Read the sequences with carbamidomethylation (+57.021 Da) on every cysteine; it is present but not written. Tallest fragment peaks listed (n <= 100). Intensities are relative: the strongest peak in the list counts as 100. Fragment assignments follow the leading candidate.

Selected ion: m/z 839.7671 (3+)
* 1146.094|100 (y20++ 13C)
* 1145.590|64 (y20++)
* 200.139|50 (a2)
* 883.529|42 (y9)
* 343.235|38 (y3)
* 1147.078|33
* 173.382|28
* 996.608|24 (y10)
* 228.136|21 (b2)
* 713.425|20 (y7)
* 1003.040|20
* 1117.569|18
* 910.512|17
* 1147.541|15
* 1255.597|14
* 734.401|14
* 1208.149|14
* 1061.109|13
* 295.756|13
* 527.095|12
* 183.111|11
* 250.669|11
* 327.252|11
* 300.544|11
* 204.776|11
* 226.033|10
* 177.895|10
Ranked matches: {"NLGDNWQDRFQFLGIGDVVPVK": "60%", "none of these": "40%"}

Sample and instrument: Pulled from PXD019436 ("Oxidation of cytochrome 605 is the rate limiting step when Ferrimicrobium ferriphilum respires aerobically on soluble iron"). The analysed material came from Ferrimicrobium acidiphilum DSM 19497. The sample: strain: DSM 19497; material: cells. Enzymatic digestion was performed using trypsin. Fragmentation: HCD; instrument: Orbitrap Fusion.